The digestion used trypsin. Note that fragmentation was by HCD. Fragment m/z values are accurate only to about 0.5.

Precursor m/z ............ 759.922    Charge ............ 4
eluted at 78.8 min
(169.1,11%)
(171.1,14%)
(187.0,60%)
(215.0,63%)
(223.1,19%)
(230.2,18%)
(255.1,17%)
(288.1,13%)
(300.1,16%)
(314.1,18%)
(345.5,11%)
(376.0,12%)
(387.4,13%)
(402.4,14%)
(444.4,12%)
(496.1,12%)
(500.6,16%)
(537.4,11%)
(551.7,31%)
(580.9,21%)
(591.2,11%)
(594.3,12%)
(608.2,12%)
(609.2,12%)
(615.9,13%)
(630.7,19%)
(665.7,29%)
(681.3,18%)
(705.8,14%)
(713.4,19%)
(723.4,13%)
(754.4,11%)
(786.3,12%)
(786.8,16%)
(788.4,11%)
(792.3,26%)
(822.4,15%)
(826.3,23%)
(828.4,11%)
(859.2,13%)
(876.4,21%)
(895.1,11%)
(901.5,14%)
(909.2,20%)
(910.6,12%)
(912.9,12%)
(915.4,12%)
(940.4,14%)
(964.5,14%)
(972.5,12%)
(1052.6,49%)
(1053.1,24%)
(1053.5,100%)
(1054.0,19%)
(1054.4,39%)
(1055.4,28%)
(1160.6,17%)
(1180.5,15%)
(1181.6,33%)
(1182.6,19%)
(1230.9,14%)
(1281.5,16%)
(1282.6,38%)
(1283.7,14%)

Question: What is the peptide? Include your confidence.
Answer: DVVVGQRPLHLLEDAITKPELRPC[Carbamidomethyl]PAL (0.99)

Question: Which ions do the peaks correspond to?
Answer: 187.0 [a2]; 215.0 [b2]; 300.1 [y3]; 314.1 [b3]; 551.7 [b10^2+]; 713.4 [y6]; 754.4 [b7]; 786.3 [b14^2+]; 822.4 [b15^2+]; 826.3 [y7]; 964.5 [b9]; 1052.6 [y9]; 1180.5 [y10]

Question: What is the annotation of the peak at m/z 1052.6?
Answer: The ion y9 accounts for m/z 1052.6: the last 9 residues (PELRPCPAL), charge 1+.